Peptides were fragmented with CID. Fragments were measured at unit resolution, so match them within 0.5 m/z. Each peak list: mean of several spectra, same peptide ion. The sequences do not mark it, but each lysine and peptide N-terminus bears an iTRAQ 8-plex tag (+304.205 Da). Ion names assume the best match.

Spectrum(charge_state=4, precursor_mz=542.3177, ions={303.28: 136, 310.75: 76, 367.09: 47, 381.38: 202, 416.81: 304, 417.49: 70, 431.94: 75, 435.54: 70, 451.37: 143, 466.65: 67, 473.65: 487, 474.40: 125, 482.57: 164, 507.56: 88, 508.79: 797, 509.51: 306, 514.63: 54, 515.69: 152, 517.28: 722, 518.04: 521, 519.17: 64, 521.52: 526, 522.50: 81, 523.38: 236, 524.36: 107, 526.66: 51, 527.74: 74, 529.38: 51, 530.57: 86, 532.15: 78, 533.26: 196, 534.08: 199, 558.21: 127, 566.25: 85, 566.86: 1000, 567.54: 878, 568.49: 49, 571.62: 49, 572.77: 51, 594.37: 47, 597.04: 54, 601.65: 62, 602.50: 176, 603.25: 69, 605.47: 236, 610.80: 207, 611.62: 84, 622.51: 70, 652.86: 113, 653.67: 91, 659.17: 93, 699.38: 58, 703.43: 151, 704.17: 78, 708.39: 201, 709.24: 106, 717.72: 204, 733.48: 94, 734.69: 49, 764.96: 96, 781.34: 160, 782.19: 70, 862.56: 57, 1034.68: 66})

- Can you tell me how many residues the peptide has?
  The peptide has 15 residues.

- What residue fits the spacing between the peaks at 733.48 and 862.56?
  A gap of 129.08 fits glutamate (E), residue mass 129.04.

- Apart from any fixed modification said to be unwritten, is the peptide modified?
  Modifications to report: none.

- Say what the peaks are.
  451.37,y1 +K
605.47,y3 +PG
303.28,y3++
381.38,y4++ +R
416.81,y5++ +A
517.28,y7++ +SN
566.86,y8++ +V
652.86,y10++ +TA
717.72,y11++ +E
523.38,b2 +AF
733.48,b4 +PI
862.56,b5 +E
1034.68,b7 +TA
610.80,b9++ +VS
703.43,b11++ +NA
659.17,b10-H2O++
602.50,y9++ or b3-H2O
524.36,b2 13C

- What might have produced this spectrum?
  {"AFPIETAVSNARPGK": "99%"}

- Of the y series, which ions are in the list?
  y1, y3, y4, y5, y7, y8, y10 and y11.

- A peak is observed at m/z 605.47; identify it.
  m/z 605.47 is identified as y3, representing the last 3 residues (PGK), charge 1+.

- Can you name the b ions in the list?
  b2, b4, b5, b7, b9 and b11.

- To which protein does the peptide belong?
  Protein REDUCED CHLOROPLAST COVERAGE 2 (REC2, F4JKH6), residues 1469 to 1483.